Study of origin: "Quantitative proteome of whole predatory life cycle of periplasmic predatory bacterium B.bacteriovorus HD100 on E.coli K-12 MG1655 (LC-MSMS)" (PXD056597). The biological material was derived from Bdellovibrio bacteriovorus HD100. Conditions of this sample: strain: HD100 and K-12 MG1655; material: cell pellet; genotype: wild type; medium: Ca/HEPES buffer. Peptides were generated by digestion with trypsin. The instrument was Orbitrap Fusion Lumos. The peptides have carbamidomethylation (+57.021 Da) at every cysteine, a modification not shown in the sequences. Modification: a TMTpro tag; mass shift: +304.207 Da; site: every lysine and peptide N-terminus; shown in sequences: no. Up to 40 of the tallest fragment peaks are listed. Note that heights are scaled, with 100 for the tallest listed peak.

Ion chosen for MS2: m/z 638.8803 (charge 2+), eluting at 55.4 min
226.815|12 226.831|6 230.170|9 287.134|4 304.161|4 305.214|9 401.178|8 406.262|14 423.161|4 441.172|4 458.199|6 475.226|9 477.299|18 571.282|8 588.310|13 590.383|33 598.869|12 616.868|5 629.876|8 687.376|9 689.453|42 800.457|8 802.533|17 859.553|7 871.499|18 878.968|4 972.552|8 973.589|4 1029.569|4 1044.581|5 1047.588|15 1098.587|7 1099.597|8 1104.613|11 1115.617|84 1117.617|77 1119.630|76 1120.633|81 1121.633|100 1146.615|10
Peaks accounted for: 304.161 = y(2) | 475.226 = y(4) | 588.310 = y(5) | 687.376 = y(6) | 800.457 = y(7) | 871.499 = y(8) | 406.262 = b(1) | 477.299 = b(2) | 590.383 = b(3) | 689.453 = b(4) | 802.533 = b(5) | 859.553 = b(6) | 287.134 = y(2)-NH3 | 401.178 = y(3)-NH3 | 458.199 = y(4)-NH3 | 571.282 = y(5)-NH3 | 629.876 = precursor-H2O^2 | 305.214 = intact tag
Likeliest peptide: TALVLGNER
Reliability: very strong
Intensity explained: 30% | Backbone bonds with an ion: 7 of 8 | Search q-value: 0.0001 | Protein match: tRNA (guanosine(18)-2'-O)-methyltransferase (spoU, Q6MNP1) | Position in protein: 142-150 | Organism: Bdellovibrio bacteriovorus | Precursor neutral mass: 1275.746 Da | Residues whose order the peaks leave open: E8-R9